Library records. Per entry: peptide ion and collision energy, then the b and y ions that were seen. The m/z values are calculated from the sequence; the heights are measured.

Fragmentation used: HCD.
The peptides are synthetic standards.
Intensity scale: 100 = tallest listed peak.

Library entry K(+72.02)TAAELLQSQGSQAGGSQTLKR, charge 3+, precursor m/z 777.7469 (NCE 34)
175.119	100	y1
302.171	38	b2
303.214	13	y2
373.208	41	b3
423.743	7	y8(2+)
444.245	11	b4
459.262	8	y9(2+)
517.346	12	y4
566.807	8	y11(2+)
573.288	16	b5
595.318	10	y12(2+)
600.317	7	b11(2+)
645.404	7	y5
686.372	35	b6
702.863	30	y14(2+)
766.892	22	y15(2+)
789.458	21	y7
799.456	14	b7
823.434	41	y16(2+)
846.479	91	y8
879.977	35	y17(2+)
917.516	93	y9
927.515	8	b8
944.498	16	y18(2+)
980.016	32	y19(2+)
1015.535	56	y20(2+)
1045.575	37	y10
1066.059	26	y21(2+)
1132.607	33	y11
1189.628	82	y12
1317.687	27	y13
1404.719	60	y14
1532.778	27	y15

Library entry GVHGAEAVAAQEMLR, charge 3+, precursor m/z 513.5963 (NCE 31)
175.119	30	y1
288.203	13	y2
294.156	8	b3
311.651	9	b7(2+)
338.676	14	y5(2+)
351.178	4	b4
361.185	13	b8(2+)
374.195	8	y6(2+)
396.704	11	b9(2+)
409.713	2	y7(2+)
419.243	32	y3
422.215	8	b5
432.222	3	b10(2+)
548.286	67	y4
551.257	17	b6
560.773	2	b12(2+)
622.294	100	b7
676.345	69	y5
721.363	53	b8
747.382	56	y6
792.400	30	b9
818.419	51	y7
863.437	6	b10
917.487	1	y8

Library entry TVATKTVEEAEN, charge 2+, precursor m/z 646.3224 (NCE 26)
133.061	22	y1
201.123	100	b2
262.103	8	y2
272.160	14	b3
333.140	5	y3
373.208	6	b4
480.256	18	b9(2+)
501.303	7	b5
515.774	21	b10(2+)
580.296	10	b11(2+)
591.226	4	y5
602.351	6	b6
701.419	12	b7
919.437	6	y8
1020.484	13	y9
1030.542	44	b10
1091.521	64	y10
1159.584	14	b11

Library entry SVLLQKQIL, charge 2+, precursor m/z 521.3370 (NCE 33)
132.102	32	y1
187.108	100	b2
245.186	15	y2
300.192	59	b3
413.276	8	b4
501.340	33	y4
541.334	10	b5
629.398	34	y5
669.429	9	b6
742.482	27	y6
797.488	75	b7
855.566	33	y7
910.572	13	b8

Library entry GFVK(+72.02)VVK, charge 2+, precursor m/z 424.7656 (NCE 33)
147.113	40	y1
205.097	38	b2
246.181	40	y2
304.166	5	b3
322.721	8	y5(2+)
345.250	38	y3
396.255	2	y6(2+)
504.282	6	b4
545.366	96	y4
603.350	1	b5
644.434	100	y5
791.503	1	y6